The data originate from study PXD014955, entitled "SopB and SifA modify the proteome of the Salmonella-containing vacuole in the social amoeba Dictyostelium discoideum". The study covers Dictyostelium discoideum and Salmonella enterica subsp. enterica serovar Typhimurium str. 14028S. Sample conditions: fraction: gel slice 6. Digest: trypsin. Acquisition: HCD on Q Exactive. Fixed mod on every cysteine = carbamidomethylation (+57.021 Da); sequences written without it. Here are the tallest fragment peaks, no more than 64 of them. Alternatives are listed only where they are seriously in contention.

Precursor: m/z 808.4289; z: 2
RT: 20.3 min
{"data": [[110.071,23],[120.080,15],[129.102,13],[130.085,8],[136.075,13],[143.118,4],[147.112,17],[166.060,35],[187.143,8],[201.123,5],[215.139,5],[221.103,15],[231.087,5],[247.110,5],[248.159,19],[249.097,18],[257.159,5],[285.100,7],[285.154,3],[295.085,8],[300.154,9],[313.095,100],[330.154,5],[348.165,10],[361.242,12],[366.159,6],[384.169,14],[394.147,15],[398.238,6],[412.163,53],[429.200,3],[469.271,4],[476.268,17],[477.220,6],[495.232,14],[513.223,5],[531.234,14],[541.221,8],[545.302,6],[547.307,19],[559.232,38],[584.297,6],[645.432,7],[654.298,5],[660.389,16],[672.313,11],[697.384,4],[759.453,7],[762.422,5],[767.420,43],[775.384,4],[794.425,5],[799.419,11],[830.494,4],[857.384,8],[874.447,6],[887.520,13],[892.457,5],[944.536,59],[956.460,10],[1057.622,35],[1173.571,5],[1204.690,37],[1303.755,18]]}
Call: [Formyl]-HM[Oxidation]VFLGGAVLADLTK - 90%
Mods: formylation on the N-terminus and oxidation on M2
Theoretical neutral mass: 1614.8440 Da
Intensity explained: 79%
Source protein: Actin-related protein 2 (arpB, O96621)
Location: 350-364
Neutral mass: 1614.843 Da
Order taken from the database: none
Identified fragments: Imm-H = 110.071; Imm-F = 120.080; y1-H2O = 129.102; y1-NH3 = 130.085; y1 = 147.112; b1 = 166.060; int LT-CO = 187.143; int LT = 215.139; int M[Oxidation]V = 247.110; y2 = 248.159; b2-CH4SO = 249.097; a2 = 285.100; int GGAV = 285.154; b2-H2O = 295.085; int LAD = 300.154; b2 = 313.095; b3-CH4SO = 348.165; y3 = 361.242; a3 = 384.169; b3 = 412.163; b8++ = 429.200; y4 = 476.268; b4-CH4SO = 495.232; a4 = 531.234; b4-H2O = 541.221; y5 = 547.307; b4 = 559.232; b5-H2O = 654.298; y6 = 660.389; b5 = 672.313; y7 = 759.453; precursor-H2O++ = 799.419; y8 = 830.494; y9 = 887.520; y10 = 944.536; b9 = 956.460; y11 = 1057.622; y12 = 1204.690; y13 = 1303.755